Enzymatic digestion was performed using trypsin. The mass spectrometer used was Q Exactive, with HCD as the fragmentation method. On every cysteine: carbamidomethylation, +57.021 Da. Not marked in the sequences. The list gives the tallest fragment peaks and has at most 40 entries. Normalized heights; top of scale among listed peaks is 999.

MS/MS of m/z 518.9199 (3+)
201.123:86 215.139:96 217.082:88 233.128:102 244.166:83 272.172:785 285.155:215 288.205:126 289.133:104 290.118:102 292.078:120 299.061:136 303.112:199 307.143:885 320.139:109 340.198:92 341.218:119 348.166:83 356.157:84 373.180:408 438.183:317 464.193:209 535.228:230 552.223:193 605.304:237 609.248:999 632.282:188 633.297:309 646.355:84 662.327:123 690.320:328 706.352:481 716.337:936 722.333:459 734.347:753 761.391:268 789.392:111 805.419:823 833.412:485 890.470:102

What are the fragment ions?
m/z 307.143: y2 +CK
m/z 438.183: y3 +M
m/z 552.223: y4 +N
m/z 609.248: y5 +G
m/z 722.333: y6 +L
m/z 217.082: b2 +SE
m/z 373.180: b3 +R
m/z 633.297: b5 +PY
m/z 734.347: b6 +T
m/z 833.412: b7 +V
m/z 289.133: y2-18
m/z 290.118: y2-17
m/z 356.157: b3-17
m/z 716.337: b6-18
m/z 605.304: a5
m/z 706.352: a6
m/z 805.419: a7
m/z 201.123: TV internal
m/z 285.155: LGN internal
m/z 292.078: MC internal
m/z 303.112: GNM internal

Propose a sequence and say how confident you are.
SERPYTVLGNMCK
Chance of being right: 99%
Not ruled out: none